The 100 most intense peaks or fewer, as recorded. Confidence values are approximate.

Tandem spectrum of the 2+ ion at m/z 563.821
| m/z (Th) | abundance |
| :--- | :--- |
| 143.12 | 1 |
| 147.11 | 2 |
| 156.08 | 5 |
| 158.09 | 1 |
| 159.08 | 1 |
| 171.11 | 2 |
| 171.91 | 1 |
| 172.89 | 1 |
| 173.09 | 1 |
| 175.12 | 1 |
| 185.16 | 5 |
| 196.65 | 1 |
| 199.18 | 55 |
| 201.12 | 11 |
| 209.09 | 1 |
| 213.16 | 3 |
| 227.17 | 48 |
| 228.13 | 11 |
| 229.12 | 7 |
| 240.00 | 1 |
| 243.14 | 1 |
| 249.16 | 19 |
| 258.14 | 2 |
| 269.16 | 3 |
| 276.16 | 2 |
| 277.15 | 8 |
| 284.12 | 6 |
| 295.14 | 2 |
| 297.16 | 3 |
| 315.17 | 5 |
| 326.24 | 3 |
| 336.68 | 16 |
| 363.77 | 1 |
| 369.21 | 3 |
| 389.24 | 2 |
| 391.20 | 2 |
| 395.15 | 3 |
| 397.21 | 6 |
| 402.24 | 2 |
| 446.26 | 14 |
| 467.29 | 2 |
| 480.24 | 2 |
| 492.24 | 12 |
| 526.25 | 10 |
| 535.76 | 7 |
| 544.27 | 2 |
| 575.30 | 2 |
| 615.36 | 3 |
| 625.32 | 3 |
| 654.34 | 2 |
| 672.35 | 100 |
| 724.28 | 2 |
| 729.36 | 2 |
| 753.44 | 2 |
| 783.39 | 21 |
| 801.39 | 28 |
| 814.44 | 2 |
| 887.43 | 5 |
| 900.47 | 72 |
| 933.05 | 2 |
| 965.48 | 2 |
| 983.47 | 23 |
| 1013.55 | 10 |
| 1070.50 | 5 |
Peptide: LLVEPEGLEK, very strong, 99%
Modifications: none; Molecular formula: C51H87N11O17; Calculated monoisotopic mass: 1125.6281 Da; Backbone bonds with an ion: 9 of 9; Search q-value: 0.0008; Protein: Alpha-2-macroglobulin (A2M, Q7SIH1); Species: Bos taurus; Measured neutral mass: 1125.627 Da; Cleavage: one end was not made by the enzyme; Residues whose order the peaks leave open: none
Ion assignments: 143.12 [int. GL-CO], 147.11 [y_1], 171.11 [int. GL], 185.16 [int. LV-CO], 199.18 [a_2], 201.12 [int. VE-CO], 213.16 [int. LV], 227.17 [b_2], 229.12 [int. VE], 258.14 [y_2-H2O], 276.16 [y_2], 284.12 [int. PEG], 326.24 [b_3], 336.68 [y_6 2+], 389.24 [y_3], 397.21 [int. PEGL], 446.26 [y_4], 526.25 [int. PEGLE], 575.30 [y_5], 654.34 [y_6-H2O], 672.35 [y_6], 783.39 [y_7-H2O], 801.39 [y_7], 900.47 [y_8], 1013.55 [y_9]

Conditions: This sample is of Arabidopsis thaliana origin. Digest: trypsin.